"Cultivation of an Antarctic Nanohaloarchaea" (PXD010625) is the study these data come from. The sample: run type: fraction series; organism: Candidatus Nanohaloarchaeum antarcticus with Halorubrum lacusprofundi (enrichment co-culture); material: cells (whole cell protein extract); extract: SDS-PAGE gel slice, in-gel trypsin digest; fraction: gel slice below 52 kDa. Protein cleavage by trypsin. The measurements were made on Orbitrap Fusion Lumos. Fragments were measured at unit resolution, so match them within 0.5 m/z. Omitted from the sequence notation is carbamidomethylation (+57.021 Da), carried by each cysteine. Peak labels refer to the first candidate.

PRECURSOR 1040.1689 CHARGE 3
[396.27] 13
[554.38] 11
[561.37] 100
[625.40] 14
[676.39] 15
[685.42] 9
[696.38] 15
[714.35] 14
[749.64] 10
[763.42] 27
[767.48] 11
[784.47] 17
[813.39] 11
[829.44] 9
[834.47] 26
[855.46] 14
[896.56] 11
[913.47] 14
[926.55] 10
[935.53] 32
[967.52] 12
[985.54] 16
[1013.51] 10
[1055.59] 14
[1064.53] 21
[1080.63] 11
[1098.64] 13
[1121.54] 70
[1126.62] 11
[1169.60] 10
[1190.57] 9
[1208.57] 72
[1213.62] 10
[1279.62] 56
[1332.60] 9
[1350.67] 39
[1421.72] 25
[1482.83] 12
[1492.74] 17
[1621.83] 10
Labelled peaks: y_5 561.37 | y_6 +D 676.39 | y_7 +S 763.42 | y_8 +A 834.47 | y_9 +T 935.53 | y_10 +E 1064.53 | y_11 +G 1121.54 | y_12 +S 1208.57 | y_13 +A 1279.62 | y_14 +A 1350.67 | y_15 +A 1421.72 | y_16 +A 1492.74 | y_17 +E 1621.83 | b_9 714.35 | b_12 +AEA 985.54 | b_13 +L 1098.64 | b_17^2+ 749.64 | y_12-18 1190.57 | y_14-18 1332.60 | b_5-18 396.27 | b_7-18 554.38 | b_8-18 625.40 | b_9-18 696.38 | b_10-18 767.48 | b_11-18 896.56 | b_12-18 967.52 | b_13-18 1080.63 | b_14 or b_27-18^2+ 1169.60
Likeliest peptide: GAATIASAAAEALAEQAEAAAASGETASDPAAFR (0.99)
Monoisotopic mass: 3117.4851 Da; Bond coverage: 16 of 33; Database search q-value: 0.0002